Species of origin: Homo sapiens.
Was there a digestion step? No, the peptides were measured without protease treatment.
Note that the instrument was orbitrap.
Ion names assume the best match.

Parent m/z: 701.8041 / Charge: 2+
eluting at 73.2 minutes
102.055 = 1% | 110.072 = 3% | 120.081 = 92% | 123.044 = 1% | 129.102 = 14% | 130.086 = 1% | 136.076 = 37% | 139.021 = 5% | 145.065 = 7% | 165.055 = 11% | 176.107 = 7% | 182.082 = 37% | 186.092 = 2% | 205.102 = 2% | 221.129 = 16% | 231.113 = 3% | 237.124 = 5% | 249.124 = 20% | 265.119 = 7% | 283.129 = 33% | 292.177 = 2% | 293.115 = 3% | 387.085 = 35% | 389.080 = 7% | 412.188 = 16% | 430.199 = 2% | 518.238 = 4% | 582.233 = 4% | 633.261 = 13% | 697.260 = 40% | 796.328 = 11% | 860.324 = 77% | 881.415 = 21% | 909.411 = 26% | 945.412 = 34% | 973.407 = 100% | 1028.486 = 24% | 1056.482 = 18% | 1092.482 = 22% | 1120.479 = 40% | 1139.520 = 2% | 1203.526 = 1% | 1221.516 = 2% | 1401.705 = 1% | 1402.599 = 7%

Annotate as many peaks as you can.
  120.081 Imm-F
  136.076 Imm-Y
  182.082 y1
  221.129 internal FT-CO
  231.113 internal FT-H2O
  249.124 internal FT
  265.119 y2-H2O
  283.129 y2
  292.177 a2
  412.188 y3-H2O
  430.199 y3
  518.238 b4-CH4SO
  582.233 b4
  633.261 b5-CH4SO
  697.260 b5
  796.328 b6-CH4SO
  860.324 b6
  909.411 b7-CH4SO
  945.412 a7
  973.407 b7
  1056.482 b8-CH4SO
  1092.482 a8
  1120.479 b8
  1221.516 b9
  1402.599 p

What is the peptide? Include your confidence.
1) RYM[Oxidation]DDYIFTY (confident)